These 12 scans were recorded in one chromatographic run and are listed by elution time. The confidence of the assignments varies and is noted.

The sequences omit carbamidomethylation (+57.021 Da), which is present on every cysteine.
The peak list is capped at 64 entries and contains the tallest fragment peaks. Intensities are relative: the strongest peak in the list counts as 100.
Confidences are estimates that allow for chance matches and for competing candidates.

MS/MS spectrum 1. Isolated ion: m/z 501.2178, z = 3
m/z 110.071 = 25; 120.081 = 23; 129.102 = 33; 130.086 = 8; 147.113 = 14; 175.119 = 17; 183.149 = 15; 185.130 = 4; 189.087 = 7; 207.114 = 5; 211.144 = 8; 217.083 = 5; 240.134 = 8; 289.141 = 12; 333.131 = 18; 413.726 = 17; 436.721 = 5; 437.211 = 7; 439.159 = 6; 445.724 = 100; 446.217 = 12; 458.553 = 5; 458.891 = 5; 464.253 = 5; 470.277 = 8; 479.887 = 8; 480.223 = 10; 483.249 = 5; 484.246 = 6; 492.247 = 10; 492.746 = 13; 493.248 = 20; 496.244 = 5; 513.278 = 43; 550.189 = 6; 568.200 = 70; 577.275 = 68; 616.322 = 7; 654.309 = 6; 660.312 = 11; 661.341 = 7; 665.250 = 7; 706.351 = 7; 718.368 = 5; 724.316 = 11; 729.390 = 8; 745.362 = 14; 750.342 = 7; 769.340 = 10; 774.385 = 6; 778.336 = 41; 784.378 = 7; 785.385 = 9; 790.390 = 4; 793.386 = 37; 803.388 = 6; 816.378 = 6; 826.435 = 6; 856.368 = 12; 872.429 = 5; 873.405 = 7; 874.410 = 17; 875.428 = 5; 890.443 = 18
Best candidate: HGDEEPLM(+15.99)PGM(+15.99)TR
Probability correct: 0.99
Modified residues: oxidation on M8 and oxidation on M11; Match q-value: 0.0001
Peaks accounted for: b5+ 568.200, y5+ 577.275, y5-CH4SO+ 513.278, b7+ 778.336, immonium H 110.071, b6++ 333.131, y1+ 175.119, y5++ 289.141, y6-CH4SO+ 660.312, y6+ 724.316, y4+ 480.223, p-CH4SO+++ 479.887, a7+ 750.342, b6+ 665.250, b4+ 439.159, b5-H2O+ 550.189

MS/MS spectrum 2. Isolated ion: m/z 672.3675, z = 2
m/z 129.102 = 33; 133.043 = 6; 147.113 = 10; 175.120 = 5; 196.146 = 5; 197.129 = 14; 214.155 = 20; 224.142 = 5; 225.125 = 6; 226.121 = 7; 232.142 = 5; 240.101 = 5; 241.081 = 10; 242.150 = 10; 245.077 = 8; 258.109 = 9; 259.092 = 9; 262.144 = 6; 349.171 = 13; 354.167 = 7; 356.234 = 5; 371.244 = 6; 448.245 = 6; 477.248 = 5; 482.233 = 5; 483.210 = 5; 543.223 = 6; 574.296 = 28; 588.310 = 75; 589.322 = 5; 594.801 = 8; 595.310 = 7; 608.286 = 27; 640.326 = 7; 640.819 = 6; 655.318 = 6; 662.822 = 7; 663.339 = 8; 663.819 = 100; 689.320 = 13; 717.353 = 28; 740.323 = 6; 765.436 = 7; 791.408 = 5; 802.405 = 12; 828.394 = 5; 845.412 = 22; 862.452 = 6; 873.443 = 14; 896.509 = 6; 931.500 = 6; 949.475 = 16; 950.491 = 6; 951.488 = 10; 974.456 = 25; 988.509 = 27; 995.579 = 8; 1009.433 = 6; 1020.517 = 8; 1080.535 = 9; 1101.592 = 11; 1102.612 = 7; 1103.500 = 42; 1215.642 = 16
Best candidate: KNIGGANQIVSDK
Probability correct: 0.90
Modified residues: none; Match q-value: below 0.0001
Peaks accounted for: y1-H2O+ 129.102, y10+ 988.509, y12+ 1215.642, y3+ 349.171, y11+ 1101.592, y1+ 147.113, b10+ 995.579, b2-NH3+ 226.121, y4+ 448.245, y2+ 262.144, y9+ 931.500, b9+ 896.509, b3+ 356.234
Probable co-eluting peptide: PGPAASATNVGASSR, 2+, precursor 671.84. Ions: y1+ 175.120, y5+ 477.248, y8+ 791.408, y9+ 862.452, y10+ 949.475, y11+ 1020.517

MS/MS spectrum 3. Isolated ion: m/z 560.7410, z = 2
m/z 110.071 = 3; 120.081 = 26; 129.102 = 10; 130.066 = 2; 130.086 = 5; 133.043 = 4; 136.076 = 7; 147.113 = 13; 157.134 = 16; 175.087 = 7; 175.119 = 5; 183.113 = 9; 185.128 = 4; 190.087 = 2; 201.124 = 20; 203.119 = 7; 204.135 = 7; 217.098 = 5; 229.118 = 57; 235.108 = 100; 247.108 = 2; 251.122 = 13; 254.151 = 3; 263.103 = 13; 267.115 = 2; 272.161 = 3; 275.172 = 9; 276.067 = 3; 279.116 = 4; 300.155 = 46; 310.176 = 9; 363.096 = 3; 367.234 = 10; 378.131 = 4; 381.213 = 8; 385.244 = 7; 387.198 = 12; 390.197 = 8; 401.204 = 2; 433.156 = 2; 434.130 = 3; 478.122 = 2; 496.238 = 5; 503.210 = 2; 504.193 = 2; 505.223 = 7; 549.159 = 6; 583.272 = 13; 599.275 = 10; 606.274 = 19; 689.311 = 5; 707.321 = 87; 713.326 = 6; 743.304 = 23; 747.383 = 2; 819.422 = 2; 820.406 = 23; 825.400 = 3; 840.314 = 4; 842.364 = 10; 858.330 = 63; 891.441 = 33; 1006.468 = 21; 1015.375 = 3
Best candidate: FMENPDPDR
Probability correct: 0.90
Modified residues: none; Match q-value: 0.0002
Peaks accounted for: immonium F 120.081, a2+ 251.122, y3+ 387.198, y7+ 842.364, y5+ 599.275, y6+ 713.326, y1+ 175.119, b2+ 279.116, b4-H2O+ 504.193
Probable co-eluting peptide: LDAITTDDAGK, 2+, precursor 560.28. Ions: y1+ 147.113, y2+ 204.135, b2+ 229.118, y3+ 275.172, b3+ 300.155, y4+ 390.197, y5+ 505.223, y6+ 606.274, y7+ 707.321, y8+ 820.406, y9+ 891.441, y10+ 1006.468

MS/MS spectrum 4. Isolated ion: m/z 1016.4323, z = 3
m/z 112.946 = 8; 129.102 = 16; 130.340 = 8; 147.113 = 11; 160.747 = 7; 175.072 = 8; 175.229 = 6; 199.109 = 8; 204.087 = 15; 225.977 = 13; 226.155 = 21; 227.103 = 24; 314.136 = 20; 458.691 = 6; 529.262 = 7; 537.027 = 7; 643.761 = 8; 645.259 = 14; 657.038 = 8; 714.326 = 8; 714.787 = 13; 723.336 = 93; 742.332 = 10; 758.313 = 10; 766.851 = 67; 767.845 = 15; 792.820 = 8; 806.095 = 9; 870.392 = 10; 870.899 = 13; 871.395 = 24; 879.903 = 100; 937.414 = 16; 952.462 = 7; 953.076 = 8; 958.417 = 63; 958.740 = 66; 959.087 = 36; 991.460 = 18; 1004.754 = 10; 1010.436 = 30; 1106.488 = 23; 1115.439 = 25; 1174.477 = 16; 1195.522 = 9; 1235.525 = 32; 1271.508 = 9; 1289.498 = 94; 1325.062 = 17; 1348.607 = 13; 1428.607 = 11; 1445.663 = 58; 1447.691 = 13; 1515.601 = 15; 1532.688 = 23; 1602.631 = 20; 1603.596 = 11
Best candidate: SSPKEEEEEEDPESPLEDEEEEAEKK
Probability correct: 0.90
Modified residues: none; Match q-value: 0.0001
Peaks accounted for: y15++ 879.903, b11+ 1289.498, y12++ 723.336, y13++ 766.851, y24+++ 958.417, y12+ 1445.663, y10+ 1235.525, p-H2O+++ 1010.436, PE internal 227.103, y15-NH3++ 871.395, y9+ 1106.488, y13+ 1532.688, PK internal 226.155, PES internal 314.136, b14+ 1602.631, y8+ 991.460, y1-H2O+ 129.102, b10+ 1174.477, y16++ 937.414, b13+ 1515.601, b11++ 645.259, y15-H2O++ 870.899, y11+ 1348.607, y24-NH3++ 1428.607, y1+ 147.113, b11-H2O+ 1271.508, PE-CO internal 199.109, y12-H2O++ 714.326, b14-H2O++ 792.820, b2+ 175.072, b5+ 529.262

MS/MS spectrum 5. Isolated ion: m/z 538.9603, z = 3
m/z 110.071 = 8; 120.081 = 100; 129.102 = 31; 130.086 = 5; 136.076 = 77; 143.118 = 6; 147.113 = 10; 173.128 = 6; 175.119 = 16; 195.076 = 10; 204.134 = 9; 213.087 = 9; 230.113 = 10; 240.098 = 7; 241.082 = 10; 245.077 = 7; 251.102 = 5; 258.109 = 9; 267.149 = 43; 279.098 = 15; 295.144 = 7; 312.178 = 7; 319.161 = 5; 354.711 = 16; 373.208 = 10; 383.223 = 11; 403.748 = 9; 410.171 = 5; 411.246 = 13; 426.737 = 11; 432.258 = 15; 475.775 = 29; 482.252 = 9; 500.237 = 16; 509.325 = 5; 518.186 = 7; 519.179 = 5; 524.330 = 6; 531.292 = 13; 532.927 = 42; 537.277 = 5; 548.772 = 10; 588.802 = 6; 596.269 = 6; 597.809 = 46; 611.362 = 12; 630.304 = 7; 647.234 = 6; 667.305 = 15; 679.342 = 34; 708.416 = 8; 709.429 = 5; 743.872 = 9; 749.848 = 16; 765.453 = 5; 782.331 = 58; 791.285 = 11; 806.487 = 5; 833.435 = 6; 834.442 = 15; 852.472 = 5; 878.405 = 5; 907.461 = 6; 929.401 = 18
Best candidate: KAQLHSFVM(+15.99)ALPEK
Probability correct: 0.45
Peaks accounted for: immonium F 120.081, y1-H2O+ 129.102, y1+ 147.113, y3+ 373.208, immonium H 110.071, y1-NH3+ 130.086
Probable co-eluting peptide: FFDANYDGK, 2+, precursor 538.74. Ions: y2+ 204.134, b2+ 295.144, y3+ 319.161, b3+ 410.171, y5+ 596.269, y6+ 667.305, y7+ 782.331, y8+ 929.401

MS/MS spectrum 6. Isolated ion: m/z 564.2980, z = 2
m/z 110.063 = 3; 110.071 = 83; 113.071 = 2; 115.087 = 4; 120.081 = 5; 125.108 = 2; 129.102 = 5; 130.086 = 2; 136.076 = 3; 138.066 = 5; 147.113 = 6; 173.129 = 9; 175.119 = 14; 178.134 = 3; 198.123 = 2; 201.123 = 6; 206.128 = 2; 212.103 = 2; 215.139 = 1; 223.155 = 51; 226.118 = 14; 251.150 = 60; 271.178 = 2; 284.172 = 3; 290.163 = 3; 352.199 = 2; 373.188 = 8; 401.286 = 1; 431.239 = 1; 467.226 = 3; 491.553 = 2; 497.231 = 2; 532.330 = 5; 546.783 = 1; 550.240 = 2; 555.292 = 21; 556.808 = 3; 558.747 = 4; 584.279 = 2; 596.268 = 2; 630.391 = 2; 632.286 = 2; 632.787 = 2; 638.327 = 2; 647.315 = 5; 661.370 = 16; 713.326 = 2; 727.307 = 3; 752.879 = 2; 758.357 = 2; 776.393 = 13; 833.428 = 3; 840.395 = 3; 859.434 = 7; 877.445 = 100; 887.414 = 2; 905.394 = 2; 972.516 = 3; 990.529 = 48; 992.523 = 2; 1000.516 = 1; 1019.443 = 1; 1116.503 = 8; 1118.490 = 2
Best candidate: HLTDEMLLR
Probability correct: 0.99
Modified residues: none; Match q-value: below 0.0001
Peaks accounted for: y7+ 877.445, immonium H 110.071, b2+ 251.150, a2+ 223.155, y8+ 990.529, p-H2O++ 555.292, y5+ 661.370, y1+ 175.119, y6+ 776.393, y7-H2O+ 859.434, y4+ 532.330, b6+ 727.307, b4+ 467.226, b7+ 840.395, y8-H2O+ 972.516, y2-NH3+ 271.178, b3+ 352.199, b5+ 596.268, y3+ 401.286, LT internal 215.139
Probable co-eluting peptide: LSPQFPNEEDTFHK, 3+, precursor 563.60. Ions: y1+ 147.113, b2+ 201.123, y2+ 284.172, y3+ 431.239, y5+ 647.315, y7+ 905.394, y8+ 1019.443, y9+ 1116.503

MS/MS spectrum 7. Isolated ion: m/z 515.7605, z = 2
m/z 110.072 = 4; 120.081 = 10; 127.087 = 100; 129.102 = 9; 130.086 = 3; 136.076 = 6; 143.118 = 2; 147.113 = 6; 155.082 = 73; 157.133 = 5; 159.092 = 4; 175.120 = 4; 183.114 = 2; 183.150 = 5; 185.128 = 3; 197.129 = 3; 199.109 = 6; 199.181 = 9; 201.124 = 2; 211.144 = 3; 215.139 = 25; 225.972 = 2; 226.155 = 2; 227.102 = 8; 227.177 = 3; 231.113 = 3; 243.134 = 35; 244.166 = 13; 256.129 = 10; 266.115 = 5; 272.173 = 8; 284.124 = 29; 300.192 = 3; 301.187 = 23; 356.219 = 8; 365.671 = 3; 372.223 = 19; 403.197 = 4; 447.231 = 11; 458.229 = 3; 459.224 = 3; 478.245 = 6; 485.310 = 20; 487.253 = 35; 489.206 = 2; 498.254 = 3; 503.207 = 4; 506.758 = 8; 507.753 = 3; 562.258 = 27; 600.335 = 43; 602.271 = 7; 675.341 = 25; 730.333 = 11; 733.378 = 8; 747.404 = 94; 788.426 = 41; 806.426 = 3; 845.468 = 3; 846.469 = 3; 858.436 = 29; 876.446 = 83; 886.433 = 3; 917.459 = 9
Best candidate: GPEFDIAGPK
Probability correct: 0.90
Modified residues: none; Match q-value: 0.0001
Peaks accounted for: a2+ 127.087, y7+ 747.404, y8+ 876.446, b2+ 155.082, y6+ 600.335, y9++ 487.253, b3+ 284.124, y8-H2O+ 858.436, y3+ 301.187, y5+ 485.310, y4+ 372.223, y2+ 244.166, immonium F 120.081, a3+ 256.129, y1-H2O+ 129.102, p-H2O++ 506.758, PE internal 227.102, y1+ 147.113, y9-H2O++ 478.245, PE-CO internal 199.109, IA-CO internal 157.133, b3-H2O+ 266.115, y1-NH3+ 130.086, IA internal 185.128, y2-H2O+ 226.155

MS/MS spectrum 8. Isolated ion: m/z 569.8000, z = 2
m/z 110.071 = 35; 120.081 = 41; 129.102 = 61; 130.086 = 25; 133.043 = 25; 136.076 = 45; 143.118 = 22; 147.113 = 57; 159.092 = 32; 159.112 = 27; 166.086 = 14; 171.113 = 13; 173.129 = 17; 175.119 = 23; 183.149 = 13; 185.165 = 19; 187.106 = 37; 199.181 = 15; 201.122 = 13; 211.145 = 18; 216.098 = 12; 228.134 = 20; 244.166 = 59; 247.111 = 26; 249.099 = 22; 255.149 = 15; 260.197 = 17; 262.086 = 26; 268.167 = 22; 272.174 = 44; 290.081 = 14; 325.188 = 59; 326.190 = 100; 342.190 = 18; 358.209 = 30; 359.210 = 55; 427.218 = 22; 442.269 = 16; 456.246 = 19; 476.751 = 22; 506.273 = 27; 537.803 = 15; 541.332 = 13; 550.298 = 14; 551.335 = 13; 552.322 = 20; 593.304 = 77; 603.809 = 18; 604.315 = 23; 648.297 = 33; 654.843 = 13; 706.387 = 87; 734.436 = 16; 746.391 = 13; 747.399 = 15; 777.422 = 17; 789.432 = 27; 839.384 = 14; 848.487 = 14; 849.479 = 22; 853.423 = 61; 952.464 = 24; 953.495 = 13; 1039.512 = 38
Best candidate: VSVM(+15.99)LSFSPR
Probability correct: 0.99
Modified residues: oxidation on M4; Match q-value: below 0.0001
Peaks accounted for: y6+ 706.387, y5+ 593.304, y7+ 853.423, y3+ 359.210, y2+ 272.174, immonium F 120.081, y9+ 1039.512, b2+ 187.106, a2+ 159.112, y4+ 506.273, y7-CH4SO+ 789.432, y1+ 175.119, y7++ 427.218, b3-H2O+ 268.167, y8++ 476.751, p-CH4SO++ 537.803, y2-NH3+ 255.149

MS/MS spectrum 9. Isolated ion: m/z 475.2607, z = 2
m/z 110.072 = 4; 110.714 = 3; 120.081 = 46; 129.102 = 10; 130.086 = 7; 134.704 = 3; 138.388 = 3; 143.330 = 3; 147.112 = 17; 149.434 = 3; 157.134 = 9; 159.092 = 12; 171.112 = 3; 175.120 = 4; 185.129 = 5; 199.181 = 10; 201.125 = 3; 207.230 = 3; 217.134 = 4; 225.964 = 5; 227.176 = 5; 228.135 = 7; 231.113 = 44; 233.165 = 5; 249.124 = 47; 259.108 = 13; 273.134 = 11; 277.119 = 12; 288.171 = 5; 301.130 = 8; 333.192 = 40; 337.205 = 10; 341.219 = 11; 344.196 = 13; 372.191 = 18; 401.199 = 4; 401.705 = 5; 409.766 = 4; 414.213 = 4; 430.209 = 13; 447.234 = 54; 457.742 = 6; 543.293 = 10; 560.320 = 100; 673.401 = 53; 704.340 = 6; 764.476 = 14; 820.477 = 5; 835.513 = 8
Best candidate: EFILNWK
Probability correct: 0.99
Modified residues: none; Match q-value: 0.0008
Peaks accounted for: y4+ 560.320, y3+ 447.234, y5+ 673.401, a2+ 249.124, immonium F 120.081, y2+ 333.192, b3-H2O+ 372.191, y1+ 147.112, y3-NH3+ 430.209, b2-H2O+ 259.108, b2+ 277.119, immonium W 159.092, ILN internal 341.219, NW-CO internal 273.134, y5++ 337.205, y1-H2O+ 129.102, y4-NH3+ 543.293, IL-CO internal 199.181, NW internal 301.130, y1-NH3+ 130.086, LN internal 228.135, IL internal 227.176, y6+ 820.477, LNW internal 414.213

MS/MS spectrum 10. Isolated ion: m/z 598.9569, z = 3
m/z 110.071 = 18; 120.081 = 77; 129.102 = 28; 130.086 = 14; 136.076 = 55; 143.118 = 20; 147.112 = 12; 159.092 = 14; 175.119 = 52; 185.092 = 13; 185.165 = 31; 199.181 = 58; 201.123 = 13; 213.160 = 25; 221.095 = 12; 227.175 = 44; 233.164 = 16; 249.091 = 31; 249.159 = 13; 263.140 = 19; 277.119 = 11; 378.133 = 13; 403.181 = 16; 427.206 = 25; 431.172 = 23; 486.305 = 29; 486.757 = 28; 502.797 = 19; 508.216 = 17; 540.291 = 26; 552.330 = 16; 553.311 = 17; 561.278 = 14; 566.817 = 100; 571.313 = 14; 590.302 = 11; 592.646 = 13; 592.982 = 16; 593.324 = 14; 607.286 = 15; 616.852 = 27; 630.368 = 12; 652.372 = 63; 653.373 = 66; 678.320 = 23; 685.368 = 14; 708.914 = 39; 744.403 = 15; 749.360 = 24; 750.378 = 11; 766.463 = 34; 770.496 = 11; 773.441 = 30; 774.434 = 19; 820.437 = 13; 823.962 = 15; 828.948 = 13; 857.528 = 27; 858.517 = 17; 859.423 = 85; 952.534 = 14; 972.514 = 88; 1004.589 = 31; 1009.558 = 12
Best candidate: VIFLEDDDVAAVM(+15.99)EGR
Probability correct: 0.90
Modified residues: oxidation on M13; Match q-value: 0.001; Organism: Scophthalmus maximus
Peaks accounted for: immonium F 120.081, y1+ 175.119, a2+ 185.165, b2+ 213.160, y7+ 749.360, y6+ 678.320, y4+ 508.216, y5+ 607.286

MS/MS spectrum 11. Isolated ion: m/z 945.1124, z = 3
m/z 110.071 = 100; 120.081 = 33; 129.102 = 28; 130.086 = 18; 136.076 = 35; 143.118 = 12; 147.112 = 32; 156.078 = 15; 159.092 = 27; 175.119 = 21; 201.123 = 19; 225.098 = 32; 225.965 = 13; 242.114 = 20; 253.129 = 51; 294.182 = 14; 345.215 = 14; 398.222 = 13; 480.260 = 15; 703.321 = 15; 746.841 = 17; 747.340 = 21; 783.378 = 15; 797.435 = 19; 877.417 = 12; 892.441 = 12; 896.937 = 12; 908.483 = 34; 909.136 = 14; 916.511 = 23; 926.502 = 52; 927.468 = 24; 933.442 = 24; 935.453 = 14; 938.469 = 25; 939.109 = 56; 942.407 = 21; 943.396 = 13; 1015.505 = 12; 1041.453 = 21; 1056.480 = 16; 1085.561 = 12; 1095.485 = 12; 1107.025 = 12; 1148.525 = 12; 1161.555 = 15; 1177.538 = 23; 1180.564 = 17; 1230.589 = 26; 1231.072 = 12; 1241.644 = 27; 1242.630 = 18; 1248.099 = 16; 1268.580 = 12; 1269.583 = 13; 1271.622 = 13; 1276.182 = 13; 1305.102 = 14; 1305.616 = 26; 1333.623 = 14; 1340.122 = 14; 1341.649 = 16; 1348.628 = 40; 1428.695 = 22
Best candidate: HSDGSEDTLVLNHSFNETQIEWFK
Probability correct: 0.90
Modified residues: none; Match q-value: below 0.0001
Peaks accounted for: immonium H 110.071, p-H2O+++ 939.109, y23++ 1348.628, immonium F 120.081, b2+ 225.098, y1+ 147.112, y1-H2O+ 129.102, immonium W 159.092, b21++ 1177.538, y11+ 1428.695, b10+ 1041.453, b14++ isotope 747.340, y1-NH3+ 130.086, b14++ 746.841, b19++ 1056.480, y10+ 1341.649, y3+ 480.260, b13++ 703.321, y12++ 783.378, y23-NH3++ 1340.122, y2+ 294.182, y22++ 1305.102, b12+ isotope 1269.583, y14++ 896.937, b12+ 1268.580

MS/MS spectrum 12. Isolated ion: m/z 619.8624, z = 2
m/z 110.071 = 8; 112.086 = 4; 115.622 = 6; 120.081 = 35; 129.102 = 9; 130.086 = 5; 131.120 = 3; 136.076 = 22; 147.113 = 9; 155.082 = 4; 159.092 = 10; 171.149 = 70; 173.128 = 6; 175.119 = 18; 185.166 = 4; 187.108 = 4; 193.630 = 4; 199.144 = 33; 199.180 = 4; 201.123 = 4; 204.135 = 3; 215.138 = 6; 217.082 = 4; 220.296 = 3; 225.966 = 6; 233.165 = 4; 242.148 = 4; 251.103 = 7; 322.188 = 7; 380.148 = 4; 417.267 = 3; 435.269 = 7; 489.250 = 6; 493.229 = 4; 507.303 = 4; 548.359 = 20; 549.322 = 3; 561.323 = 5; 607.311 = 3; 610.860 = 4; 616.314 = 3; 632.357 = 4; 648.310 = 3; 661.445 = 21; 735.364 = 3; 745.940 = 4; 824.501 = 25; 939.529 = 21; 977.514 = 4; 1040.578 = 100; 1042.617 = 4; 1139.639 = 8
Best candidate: VVTDYLLLFR
Probability correct: 0.99
Modified residues: none; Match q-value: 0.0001
Peaks accounted for: y8+ 1040.578, a2+ 171.149, immonium F 120.081, b2+ 199.144, y6+ 824.501, immonium Y 136.076, y5+ 661.445, y7+ 939.529, y4+ 548.359, y1+ 175.119, y9+ 1139.639, y3+ 435.269, y2+ 322.188, VT-CO internal 173.128, y9-H2O++ 561.323, TD internal 217.082, p-H2O++ 610.860, TDY internal 380.148, VT internal 201.123, TDYL internal 493.229, immonium R-NH3 112.086

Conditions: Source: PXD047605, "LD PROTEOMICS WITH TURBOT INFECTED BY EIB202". Sample from Scophthalmus maximus. Sample conditions: material: liver lipid droplets; time: 48 hours post-injection; treatment: PBS injection (control). Digestion was done with trypsin. Measured on Q Exactive HF (HCD).